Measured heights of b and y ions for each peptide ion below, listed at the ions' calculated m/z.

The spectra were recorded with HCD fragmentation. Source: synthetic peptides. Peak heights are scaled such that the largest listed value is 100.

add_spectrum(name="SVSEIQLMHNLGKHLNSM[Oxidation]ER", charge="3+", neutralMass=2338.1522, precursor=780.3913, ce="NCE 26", ms2=[
    (175.119, 14, "y1+"),
    (187.108, 43, "b2+"),
    (403.182, 29, "b4+"),
    (451.711, 36, "y7++"),
    (516.266, 14, "b5+"),
    (544.269, 14, "y9++"),
    (652.272, 21, "y5+"),
    (657.833, 21, "y11++"),
    (726.362, 36, "y12++"),
    (765.356, 14, "y6+"),
    (791.883, 43, "y13++"),
    (844.451, 14, "b15++"),
    (848.424, 43, "y14++"),
    (902.415, 21, "y7+"),
    (912.454, 71, "y15++"),
    (968.996, 21, "y16++"),
    (1025.508, 14, "b9+"),
    (1033.517, 21, "y17++"),
    (1077.033, 100, "y18++"),
    (1252.635, 7, "b11+"),
    (1437.752, 7, "b13+")
])

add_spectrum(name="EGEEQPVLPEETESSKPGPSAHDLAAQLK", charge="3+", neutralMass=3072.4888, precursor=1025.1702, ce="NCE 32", ms2=[
    (147.113, 3, "y1+"),
    (187.071, 14, "b2+"),
    (260.197, 5, "y2+"),
    (316.114, 22, "b3+"),
    (388.255, 5, "y3+"),
    (445.157, 16, "b4+"),
    (459.293, 10, "y4+"),
    (530.330, 9, "y5+"),
    (573.215, 16, "b5+"),
    (575.814, 2, "y11++"),
    (643.414, 12, "y6+"),
    (652.852, 9, "y13++"),
    (670.268, 3, "b6+"),
    (716.899, 2, "y14++"),
    (758.441, 5, "y7+"),
    (769.336, 8, "b7+"),
    (803.931, 4, "y16++"),
    (868.452, 2, "y17++"),
    (882.420, 8, "b8+"),
    (918.976, 5, "y18++"),
    (966.537, 2, "y9+"),
    (983.497, 7, "y19++"),
    (1048.019, 5, "y20++"),
    (1053.569, 2, "y10+"),
    (1096.545, 100, "y21++"),
    (1150.621, 5, "y11+"),
    (1153.087, 22, "y22++"),
    (1202.621, 7, "y23++"),
    (1207.643, 5, "y12+"),
    (1237.558, 2, "b11+"),
    (1251.148, 59, "y24++"),
    (1304.696, 58, "y13+"),
    (1432.791, 3, "y14+"),
    (1519.823, 5, "y15+"),
    (1606.855, 3, "y16+"),
    (1735.897, 2, "y17+")
])

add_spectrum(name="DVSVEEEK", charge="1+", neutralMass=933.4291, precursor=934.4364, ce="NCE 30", ms2=[
    (147.113, 20, "y1+"),
    (215.103, 44, "b2+"),
    (276.155, 54, "y2+"),
    (302.135, 64, "b3+"),
    (401.203, 18, "b4+"),
    (405.198, 43, "y3+"),
    (530.246, 39, "b5+"),
    (534.241, 100, "y4+"),
    (633.309, 39, "y5+"),
    (659.288, 18, "b6+"),
    (720.341, 71, "y6+"),
    (819.409, 22, "y7+")
])

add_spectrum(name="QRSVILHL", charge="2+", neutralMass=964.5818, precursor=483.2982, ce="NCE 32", ms2=[
    (132.102, 2, "y1+"),
    (269.161, 37, "y2+"),
    (285.167, 2, "b2+"),
    (292.679, 1, "b5++"),
    (382.245, 4, "y3+"),
    (417.751, 17, "b7++"),
    (471.267, 7, "b4+"),
    (584.352, 35, "b5+"),
    (681.429, 3, "y6+"),
    (697.436, 100, "b6+"),
    (834.494, 2, "b7+")
])

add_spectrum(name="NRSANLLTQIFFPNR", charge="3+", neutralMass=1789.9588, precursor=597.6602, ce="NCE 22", ms2=[
    (175.119, 3, "y1+"),
    (267.145, 3, "y4++"),
    (328.677, 8, "b6++"),
    (340.679, 3, "y5++"),
    (385.219, 18, "b7++"),
    (386.215, 31, "y3+"),
    (397.221, 4, "y6++"),
    (435.743, 24, "b8++"),
    (461.251, 4, "y7++"),
    (499.773, 28, "b9++"),
    (511.775, 10, "y8++"),
    (533.283, 43, "y4+"),
    (543.263, 6, "b5+"),
    (556.315, 36, "b10++"),
    (629.849, 8, "b11++"),
    (656.347, 28, "b6+"),
    (680.352, 100, "y5+"),
    (703.383, 6, "b12++"),
    (769.432, 32, "b7+"),
    (793.436, 32, "y6+"),
    (870.479, 12, "b8+"),
    (921.494, 14, "y7+"),
    (998.538, 28, "b9+"),
    (1022.542, 17, "y8+"),
    (1111.622, 6, "b10+")
])

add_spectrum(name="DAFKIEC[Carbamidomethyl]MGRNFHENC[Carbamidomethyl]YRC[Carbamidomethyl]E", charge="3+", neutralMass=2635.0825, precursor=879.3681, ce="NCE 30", ms2=[
    (148.060, 4, "y1+"),
    (187.071, 11, "b2+"),
    (334.140, 11, "b3+"),
    (462.235, 5, "b4+"),
    (575.319, 15, "b5+"),
    (584.219, 5, "y8++"),
    (627.255, 4, "y4+"),
    (792.825, 4, "y11++"),
    (821.336, 13, "y12++"),
    (868.388, 9, "b14++"),
    (886.856, 11, "y13++"),
    (901.329, 15, "y6+"),
    (966.871, 36, "y14++"),
    (1030.372, 9, "y7+"),
    (1031.393, 91, "y15++"),
    (1087.935, 100, "y16++"),
    (1151.982, 31, "y17++"),
    (1167.431, 5, "y8+"),
    (1225.516, 7, "y18++")
])

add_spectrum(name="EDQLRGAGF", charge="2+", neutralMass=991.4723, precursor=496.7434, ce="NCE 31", ms2=[
    (166.086, 100, "y1+"),
    (223.108, 77, "y2+"),
    (245.077, 7, "b2+"),
    (351.166, 2, "y4+"),
    (373.135, 7, "b3+"),
    (507.267, 61, "y5+"),
    (620.352, 64, "y6+"),
    (642.321, 6, "b5+"),
    (699.342, 7, "b6+"),
    (748.410, 38, "y7+"),
    (770.379, 20, "b7+"),
    (827.401, 20, "b8+"),
    (863.437, 20, "y8+")
])

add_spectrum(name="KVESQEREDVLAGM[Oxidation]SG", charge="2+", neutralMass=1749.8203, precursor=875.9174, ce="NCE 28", ms2=[
    (163.071, 9, "y2+"),
    (228.171, 9, "b2+"),
    (310.107, 30, "y3+"),
    (357.213, 16, "b3+"),
    (367.128, 26, "y4+"),
    (438.165, 49, "y5+"),
    (444.245, 4, "b4+"),
    (551.249, 52, "y6+"),
    (600.796, 24, "b10++"),
    (650.318, 15, "y7+"),
    (657.338, 46, "b11++"),
    (692.857, 100, "b12++"),
    (701.346, 10, "b6+"),
    (721.368, 64, "b13++"),
    (794.885, 97, "b14++"),
    (838.401, 42, "b15++"),
    (986.490, 11, "b8+"),
    (1050.488, 9, "y10+"),
    (1101.517, 35, "b9+"),
    (1179.531, 6, "y11+"),
    (1200.585, 40, "b10+"),
    (1313.670, 54, "b11+"),
    (1384.707, 33, "b12+"),
    (1394.622, 11, "y13+"),
    (1441.728, 12, "b13+"),
    (1523.664, 7, "y14+")
])

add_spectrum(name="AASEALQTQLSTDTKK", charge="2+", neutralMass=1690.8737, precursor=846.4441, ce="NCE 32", ms2=[
    (143.081, 18, "b2+"),
    (147.113, 10, "y1+"),
    (230.114, 26, "b3+"),
    (275.208, 8, "y2+"),
    (359.156, 32, "b4+"),
    (376.255, 27, "y3+"),
    (430.193, 40, "b5+"),
    (491.282, 14, "y4+"),
    (543.277, 18, "b6+"),
    (575.309, 3, "y10++"),
    (592.330, 19, "y5+"),
    (631.851, 6, "y11++"),
    (667.370, 12, "y12++"),
    (671.336, 8, "b7+"),
    (679.362, 54, "y6+"),
    (731.891, 8, "y13++"),
    (772.384, 6, "b8+"),
    (775.407, 19, "y14++"),
    (792.446, 37, "y7+"),
    (810.926, 2, "y15++"),
    (900.442, 4, "b9+"),
    (920.505, 27, "y8+"),
    (1013.526, 2, "b10+"),
    (1021.552, 100, "y9+"),
    (1149.611, 80, "y10+"),
    (1262.695, 66, "y11+"),
    (1333.732, 33, "y12+"),
    (1462.775, 5, "y13+"),
    (1549.807, 6, "y14+")
])

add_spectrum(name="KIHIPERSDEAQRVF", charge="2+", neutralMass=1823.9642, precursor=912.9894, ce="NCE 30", ms2=[
    (242.186, 2, "b2+"),
    (265.155, 3, "y2+"),
    (379.245, 22, "b3+"),
    (421.256, 6, "y3+"),
    (492.329, 47, "b4+"),
    (554.281, 5, "y9++"),
    (620.352, 40, "y5+"),
    (667.328, 24, "y11++"),
    (702.865, 3, "b12++"),
    (718.425, 10, "b6+"),
    (723.870, 9, "y12++"),
    (749.394, 92, "y6+"),
    (780.916, 100, "b13++"),
    (792.400, 33, "y13++"),
    (830.450, 45, "b14++"),
    (848.942, 12, "y14++"),
    (864.421, 5, "y7+"),
    (874.526, 5, "b7+"),
    (951.453, 9, "y8+"),
    (1076.585, 76, "b9+"),
    (1107.554, 11, "y9+"),
    (1205.627, 19, "b10+"),
    (1333.650, 10, "y11+"),
    (1404.723, 3, "b12+")
])

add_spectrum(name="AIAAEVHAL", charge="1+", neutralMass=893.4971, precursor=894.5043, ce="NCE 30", ms2=[
    (185.128, 4, "b2+"),
    (256.166, 12, "b3+"),
    (327.203, 17, "b4+"),
    (340.198, 100, "y3+"),
    (439.266, 19, "y4+"),
    (456.245, 34, "b5+"),
    (555.314, 24, "b6+"),
    (568.309, 7, "y5+"),
    (639.346, 6, "y6+"),
    (692.373, 56, "b7+"),
    (710.383, 7, "y7+"),
    (763.410, 38, "b8+")
])